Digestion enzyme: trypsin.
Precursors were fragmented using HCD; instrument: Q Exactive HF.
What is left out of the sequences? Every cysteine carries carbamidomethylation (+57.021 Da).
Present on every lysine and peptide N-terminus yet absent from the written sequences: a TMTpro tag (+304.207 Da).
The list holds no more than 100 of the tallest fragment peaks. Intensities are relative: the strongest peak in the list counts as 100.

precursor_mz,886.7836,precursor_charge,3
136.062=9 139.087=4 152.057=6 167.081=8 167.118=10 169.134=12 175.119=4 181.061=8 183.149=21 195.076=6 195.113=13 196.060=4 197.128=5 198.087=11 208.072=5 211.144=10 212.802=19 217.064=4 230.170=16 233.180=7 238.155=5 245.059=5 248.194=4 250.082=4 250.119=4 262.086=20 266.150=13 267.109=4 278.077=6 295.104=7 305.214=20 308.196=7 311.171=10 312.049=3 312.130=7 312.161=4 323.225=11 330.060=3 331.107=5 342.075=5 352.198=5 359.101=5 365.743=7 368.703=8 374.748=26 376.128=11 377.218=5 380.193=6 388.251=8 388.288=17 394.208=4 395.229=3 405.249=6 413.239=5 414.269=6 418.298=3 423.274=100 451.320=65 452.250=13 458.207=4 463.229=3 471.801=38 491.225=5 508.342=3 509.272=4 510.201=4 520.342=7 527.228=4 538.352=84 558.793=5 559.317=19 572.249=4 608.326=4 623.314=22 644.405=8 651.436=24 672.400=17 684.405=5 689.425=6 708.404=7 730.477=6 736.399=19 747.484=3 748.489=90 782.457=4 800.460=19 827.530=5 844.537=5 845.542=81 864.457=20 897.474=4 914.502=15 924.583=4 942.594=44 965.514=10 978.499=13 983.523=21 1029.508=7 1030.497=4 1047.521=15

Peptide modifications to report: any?
Yep: oxidation on M1, phosphorylation on S7 and oxidation on M11.

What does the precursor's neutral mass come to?
2657.329 Da. Working: subtract the proton mass 1.00728 from the m/z, then multiply by 3.

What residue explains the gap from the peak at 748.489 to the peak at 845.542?
Peak-to-peak difference 97.053; matches proline (P), residue mass 97.053.

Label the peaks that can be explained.
y1 at 451.320, y2 at 538.352, y3 at 651.436, y4 at 748.489, y4++ at 374.748, y5 at 845.542, y5++ at 423.274, y6 at 942.594, y6++ at 471.801, b1 at 452.250, b2 at 509.272, b3 at 623.314, b4 at 736.399, b5 at 864.457, b6 at 978.499, y2-H2O at 520.342, y4-H2O at 730.477, y4-H2O++ at 365.743, y5-H2O at 827.530, y5-H2O++ at 414.269, y6-H2O at 924.583, b3-CH4SO at 559.317, b4-CH4SO at 672.400, b5-CH4SO at 800.460, b6-CH4SO at 914.502, b7-H3PO4 at 1047.521, a4 at 708.404, PP-CO internal at 167.118, PV-CO internal at 169.134, PL-CO internal at 183.149, PP internal at 195.113, PV internal at 197.128, PL internal at 211.144, NM[Oxidation] internal at 262.086, PPL internal at 308.196, PVN internal at 311.171, NM[Oxidation]N internal at 376.128, PPLS internal at 395.229, PPPL internal at 405.249, PVNM[Oxidation] internal at 458.207, PVNM[Oxidation]N internal at 572.249, cleaved tag at 305.214

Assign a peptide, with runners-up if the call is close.
M[Oxidation]GNLQNS[Phospho]PVNM[Oxidation]NPPPLSK (99%)

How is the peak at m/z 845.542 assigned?
At m/z 845.542 the ion is y5, which denotes the last 5 residues (PPLSK), charge 1+.

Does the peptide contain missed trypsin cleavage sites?
Zero.